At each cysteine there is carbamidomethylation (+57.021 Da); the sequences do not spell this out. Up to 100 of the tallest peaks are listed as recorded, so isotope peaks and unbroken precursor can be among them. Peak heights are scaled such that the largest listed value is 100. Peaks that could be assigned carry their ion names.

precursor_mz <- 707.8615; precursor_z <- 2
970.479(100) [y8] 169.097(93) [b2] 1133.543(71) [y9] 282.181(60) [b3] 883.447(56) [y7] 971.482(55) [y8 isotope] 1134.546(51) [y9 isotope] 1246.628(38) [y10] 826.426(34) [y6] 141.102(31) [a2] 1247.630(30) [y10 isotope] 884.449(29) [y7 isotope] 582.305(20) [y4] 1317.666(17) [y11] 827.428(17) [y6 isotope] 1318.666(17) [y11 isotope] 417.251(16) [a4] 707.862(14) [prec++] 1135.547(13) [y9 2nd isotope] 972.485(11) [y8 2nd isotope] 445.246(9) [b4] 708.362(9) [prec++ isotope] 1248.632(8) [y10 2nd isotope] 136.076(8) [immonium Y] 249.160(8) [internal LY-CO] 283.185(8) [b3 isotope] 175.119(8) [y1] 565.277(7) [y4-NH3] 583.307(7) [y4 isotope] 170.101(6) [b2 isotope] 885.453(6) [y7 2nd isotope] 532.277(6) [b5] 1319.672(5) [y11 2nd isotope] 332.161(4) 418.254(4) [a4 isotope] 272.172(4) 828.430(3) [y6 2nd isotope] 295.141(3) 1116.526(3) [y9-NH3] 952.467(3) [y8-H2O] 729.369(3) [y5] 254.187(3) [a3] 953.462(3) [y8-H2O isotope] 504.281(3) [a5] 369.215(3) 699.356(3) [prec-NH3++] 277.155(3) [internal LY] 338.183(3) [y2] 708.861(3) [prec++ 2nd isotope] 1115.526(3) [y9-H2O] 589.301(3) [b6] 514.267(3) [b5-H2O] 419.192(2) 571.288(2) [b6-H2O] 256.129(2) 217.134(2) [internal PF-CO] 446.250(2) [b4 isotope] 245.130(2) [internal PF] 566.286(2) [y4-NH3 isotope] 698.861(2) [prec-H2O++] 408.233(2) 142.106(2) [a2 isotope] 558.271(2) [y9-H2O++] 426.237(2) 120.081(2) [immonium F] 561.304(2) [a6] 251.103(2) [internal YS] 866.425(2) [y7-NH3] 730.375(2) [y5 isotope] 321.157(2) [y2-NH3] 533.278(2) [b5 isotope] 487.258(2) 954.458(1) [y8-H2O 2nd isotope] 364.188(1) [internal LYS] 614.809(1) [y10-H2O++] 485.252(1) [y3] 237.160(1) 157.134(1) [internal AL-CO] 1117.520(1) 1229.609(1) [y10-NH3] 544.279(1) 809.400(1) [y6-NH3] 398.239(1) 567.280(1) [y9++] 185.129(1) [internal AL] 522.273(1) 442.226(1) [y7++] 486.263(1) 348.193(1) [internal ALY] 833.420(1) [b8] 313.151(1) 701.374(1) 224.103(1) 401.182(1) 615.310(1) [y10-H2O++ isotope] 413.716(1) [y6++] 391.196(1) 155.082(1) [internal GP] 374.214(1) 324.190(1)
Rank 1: PALYSGPFPFYR
Est. probability: 0.99
Calculated mass: 1413.7081 Da
Matched intensity: 96%
Source protein: Decapping and exoribonuclease protein (DXO, O77932)
Residues: 33-44
Observed mass: 1413.708 Da

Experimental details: Species sampled: Homo sapiens. Frag. method: HCD.